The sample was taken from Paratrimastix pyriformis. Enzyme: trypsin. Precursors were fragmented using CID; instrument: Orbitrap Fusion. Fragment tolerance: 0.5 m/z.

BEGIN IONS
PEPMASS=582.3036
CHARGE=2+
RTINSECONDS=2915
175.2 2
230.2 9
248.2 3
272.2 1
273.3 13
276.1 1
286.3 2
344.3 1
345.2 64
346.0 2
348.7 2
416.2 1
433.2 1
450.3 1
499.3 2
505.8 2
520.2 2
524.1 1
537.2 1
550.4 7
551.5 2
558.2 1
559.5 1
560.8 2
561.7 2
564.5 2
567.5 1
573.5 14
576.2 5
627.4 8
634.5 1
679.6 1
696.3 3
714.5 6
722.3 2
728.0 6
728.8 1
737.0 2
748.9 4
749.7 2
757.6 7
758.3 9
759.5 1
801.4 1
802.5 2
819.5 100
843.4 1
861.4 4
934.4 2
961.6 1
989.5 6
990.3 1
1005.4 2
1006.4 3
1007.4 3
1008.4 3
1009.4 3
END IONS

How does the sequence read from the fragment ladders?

Precursor (2+) at m/z 582.3036: neutral mass 1162.593 Da.

For the b series, read from the N-terminus and start from a proton (1.007):
b1 345.2: +344.2 = D with the terminal +229.16
b? 627.4: +282.2 = residues left unassigned
b? 714.5: +87.1 = S
b? 861.4: +146.9 = F
b? 989.5: +128.1 = Q
Interval from the last b ion to the full peptide (MH+ less H2O): 156.1 = R

Combined: [TMT6plex]-D(282.2 Da)SFQR. These steps give only the mass of each gap.

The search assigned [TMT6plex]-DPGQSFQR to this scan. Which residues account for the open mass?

282.2 Da is PGQ, whose residues add up to 282.133.
Whole peptide: calculated 1162.593 Da, measured 1162.593.

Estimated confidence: confident, 99%
Ions assigned: 819.5 = y7, 345.2 = b1, 573.5 = p-H2O++, 627.4 = b4, 989.5 = b7, 714.5 = b5, 861.4 = b6, 696.3 = b5-H2O, 175.2 = y1, 802.5 = y7-NH3, 990.3 = b7 isotope